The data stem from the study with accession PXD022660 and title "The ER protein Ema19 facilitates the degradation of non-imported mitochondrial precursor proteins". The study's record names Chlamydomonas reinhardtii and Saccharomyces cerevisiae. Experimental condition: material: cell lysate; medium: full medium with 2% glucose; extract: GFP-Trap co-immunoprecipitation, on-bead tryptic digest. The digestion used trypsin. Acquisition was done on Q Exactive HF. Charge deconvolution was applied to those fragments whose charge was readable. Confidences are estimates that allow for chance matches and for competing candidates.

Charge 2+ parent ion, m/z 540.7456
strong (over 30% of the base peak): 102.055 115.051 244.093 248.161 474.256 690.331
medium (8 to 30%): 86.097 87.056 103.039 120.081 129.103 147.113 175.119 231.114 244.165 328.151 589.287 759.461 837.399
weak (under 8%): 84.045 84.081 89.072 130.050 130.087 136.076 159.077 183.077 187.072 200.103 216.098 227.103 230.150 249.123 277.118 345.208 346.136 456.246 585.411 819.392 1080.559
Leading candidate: GGEFTDPETK
Confidence: 0.99
Also possible: none close
Elemental formula: C46H69N11O19; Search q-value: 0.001; Source protein: Kelch repeat-containing protein 3 (KEL3, Q08979); Position in protein: 99-108; Measured neutral mass: 1079.477 Da; Cleavage: one end was not made by the enzyme
Fragment annotation: 84.045 is imm(E-18), 84.081 is imm(K-17), 87.056 is a2, 102.055 is imm(E), 115.051 is b2, 120.081 is imm(F), 129.103 is y1-18, 130.087 is y1-17, 147.113 is y1, 159.077 is internal-GE-28, 187.072 is internal-GE, 216.098 is a3, 227.103 is internal-PE, 230.150 is y2-18, 231.114 is internal-FT-18, 244.093 is b3, 248.161 is y2, 249.123 is internal-FT, 277.118 is internal-EF, 328.151 is internal-PET, 456.246 is y4-18, 474.256 is y4, 589.287 is y5, 690.331 is y6, 819.392 is y7-18, 837.399 is y7